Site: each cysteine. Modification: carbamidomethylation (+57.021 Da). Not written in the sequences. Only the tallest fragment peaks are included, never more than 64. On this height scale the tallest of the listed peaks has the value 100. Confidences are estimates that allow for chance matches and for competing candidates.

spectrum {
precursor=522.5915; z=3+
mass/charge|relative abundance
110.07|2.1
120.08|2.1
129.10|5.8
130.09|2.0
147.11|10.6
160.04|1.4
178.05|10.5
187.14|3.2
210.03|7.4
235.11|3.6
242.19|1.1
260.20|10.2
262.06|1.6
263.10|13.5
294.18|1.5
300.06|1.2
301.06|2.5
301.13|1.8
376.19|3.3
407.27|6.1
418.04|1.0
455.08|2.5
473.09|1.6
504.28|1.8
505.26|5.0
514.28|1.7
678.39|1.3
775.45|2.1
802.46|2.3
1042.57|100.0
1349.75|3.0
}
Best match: FSEQDSPPPSHPLK, 90%
Molecular formula: C70H104N18O23 | Calculated mass: 1564.7522 Da | Intensity explained: 19% | Cleavages seen: 5 of 13 | From protein: Ubiquitin carboxyl-terminal hydrolase 20 (USP20, Q9Y2K6) | Residues the ladder does not order: F1-S2, E3-P7, P9-P12
Identified fragments:
147.11  y1
260.20  y2
678.39  y6
775.45  y7
235.11  b2
129.10  y1-H2O
130.09  y1-NH3
242.19  y2-H2O
110.07  imm H
120.08  imm F

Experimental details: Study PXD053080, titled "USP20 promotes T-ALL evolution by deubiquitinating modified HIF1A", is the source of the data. The sample analysed here came from Homo sapiens. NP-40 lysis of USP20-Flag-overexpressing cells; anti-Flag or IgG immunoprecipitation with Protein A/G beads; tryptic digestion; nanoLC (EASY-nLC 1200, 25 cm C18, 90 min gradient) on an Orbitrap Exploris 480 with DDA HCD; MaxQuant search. Sample details: material: cell lysate immunoprecipitate; genotype: USP20-Flag overexpression; treatment: control IgG pull-down. Cleavage enzyme: trypsin. Tandem mass spectra were obtained on Orbitrap Exploris 480. The software merged each recognised isotope cluster into one peak at charge 1.